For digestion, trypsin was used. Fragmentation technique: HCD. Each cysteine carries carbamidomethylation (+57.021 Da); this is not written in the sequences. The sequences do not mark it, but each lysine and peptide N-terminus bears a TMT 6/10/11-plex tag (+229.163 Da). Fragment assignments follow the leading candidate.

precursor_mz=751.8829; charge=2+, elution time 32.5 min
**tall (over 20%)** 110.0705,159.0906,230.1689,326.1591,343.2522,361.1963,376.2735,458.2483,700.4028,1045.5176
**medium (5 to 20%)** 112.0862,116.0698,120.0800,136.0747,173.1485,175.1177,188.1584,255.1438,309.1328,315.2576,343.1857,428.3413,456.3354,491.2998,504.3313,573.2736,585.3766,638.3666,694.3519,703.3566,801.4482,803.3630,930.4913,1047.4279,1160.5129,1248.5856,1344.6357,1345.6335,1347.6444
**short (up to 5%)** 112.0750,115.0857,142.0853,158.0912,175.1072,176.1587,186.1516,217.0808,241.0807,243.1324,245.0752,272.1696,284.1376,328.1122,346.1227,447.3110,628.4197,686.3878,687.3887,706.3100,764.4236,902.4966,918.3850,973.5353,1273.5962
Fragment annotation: [(116.0698, "y1 +P"), (272.1696, "y2 +R"), (458.2483, "y3 +W"), (573.2736, "y4 +D"), (803.3630, "y6 +TE"), (918.3850, "y7 +D"), (1047.4279, "y8 +E"), (1160.5129, "y9 +I"), (343.2522, "b1 +L"), (456.3354, "b2 +I"), (585.3766, "b3 +E"), (700.4028, "b4 +D"), (801.4482, "b5 +T"), (930.4913, "b6 +E"), (1045.5176, "b7 +D"), (694.3519, "b9 2+ +WR"), (255.1438, "y2-NH3"), (315.2576, "a1"), (428.3413, "a2"), (902.4966, "a6"), (217.0808, "int. DT"), (243.1324, "int. IE"), (245.0752, "int. ED"), (328.1122, "int. EDT-H2O"), (343.1857, "int. WR"), (346.1227, "int. EDT"), (112.0862, "imm(R-NH3)"), (159.0906, "imm(W)"), (230.1689, "intact tag")]
Putative IDs:
- LIEDTEDWRP, confident, 99%
PTMs: only the fixed ones | Molecular formula: C64[13C]4H104N15[15N]O22 | Calculated mass: 1501.7616 Da | Matched intensity: 62% | Cleavages seen: 9 of 9 | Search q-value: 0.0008 | Termini: one end was not made by the enzyme | Order not shown by the fragments: none